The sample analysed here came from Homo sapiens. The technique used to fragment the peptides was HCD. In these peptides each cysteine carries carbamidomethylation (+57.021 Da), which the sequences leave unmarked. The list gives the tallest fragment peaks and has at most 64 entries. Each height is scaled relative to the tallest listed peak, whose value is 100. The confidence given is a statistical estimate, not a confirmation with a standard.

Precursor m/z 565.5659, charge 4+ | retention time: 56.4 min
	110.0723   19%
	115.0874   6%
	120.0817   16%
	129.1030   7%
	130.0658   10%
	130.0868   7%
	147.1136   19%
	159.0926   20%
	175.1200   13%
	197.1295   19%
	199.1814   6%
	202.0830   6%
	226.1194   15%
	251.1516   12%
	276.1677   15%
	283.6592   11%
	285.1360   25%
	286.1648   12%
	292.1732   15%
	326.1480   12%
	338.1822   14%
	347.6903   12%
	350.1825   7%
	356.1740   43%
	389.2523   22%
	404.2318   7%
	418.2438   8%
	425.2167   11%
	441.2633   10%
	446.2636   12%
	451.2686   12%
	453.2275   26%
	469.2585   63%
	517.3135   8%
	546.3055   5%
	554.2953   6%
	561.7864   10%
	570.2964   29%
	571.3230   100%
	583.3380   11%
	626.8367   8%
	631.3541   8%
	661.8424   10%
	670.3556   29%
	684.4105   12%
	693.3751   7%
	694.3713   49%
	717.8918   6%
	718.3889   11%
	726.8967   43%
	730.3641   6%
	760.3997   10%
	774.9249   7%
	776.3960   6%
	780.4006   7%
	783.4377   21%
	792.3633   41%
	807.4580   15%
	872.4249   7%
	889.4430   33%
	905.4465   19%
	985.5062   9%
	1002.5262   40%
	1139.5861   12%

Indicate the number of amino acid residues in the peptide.
The peptide is 19 residues long.

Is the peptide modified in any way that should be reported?
No reportable modification.

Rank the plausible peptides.
FHALPQLLSLHLEENQLTR
Chance of being right: 99%

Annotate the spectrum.
110.0723 = imm(H), 120.0817 = imm(F), 175.1200 = y1, 226.1194 = internal PQ, 251.1516 = internal LH, 276.1677 = y2, 283.6592 = b5²⁺, 285.1360 = b2, 338.1822 = internal SLH, 347.6903 = b6²⁺, 356.1740 = b3, 389.2523 = y3, 404.2318 = b7²⁺, 441.2633 = a4, 451.2686 = internal LSLH, 469.2585 = b4, 517.3135 = y4, 561.7864 = y9-NH3²⁺, 570.2964 = y9²⁺, 626.8367 = y10²⁺, 631.3541 = y5, 661.8424 = y11-NH3²⁺, 670.3556 = y11²⁺, 694.3713 = b6, 717.8918 = y12-H2O²⁺, 718.3889 = y12-NH3²⁺, 726.8967 = y12²⁺, 760.3997 = y6, 774.9249 = y13-NH3²⁺, 783.4377 = y13²⁺, 807.4580 = b7, 889.4430 = y7, 985.5062 = y8-NH3, 1002.5262 = y8, 1139.5861 = y9

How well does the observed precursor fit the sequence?
The calculated m/z equals 565.5616; accordingly, the error equals +7.7 ppm.

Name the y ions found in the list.
y1, y2, y3, y4, y5, y6, y7, y8, y9, y10, y11, y12 and y13.

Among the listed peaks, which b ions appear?
b2, b3, b4, b5, b6 and b7.

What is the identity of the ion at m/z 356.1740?
That peak, m/z 356.1740, is b3: the first 3 residues (FHA), charge 1+.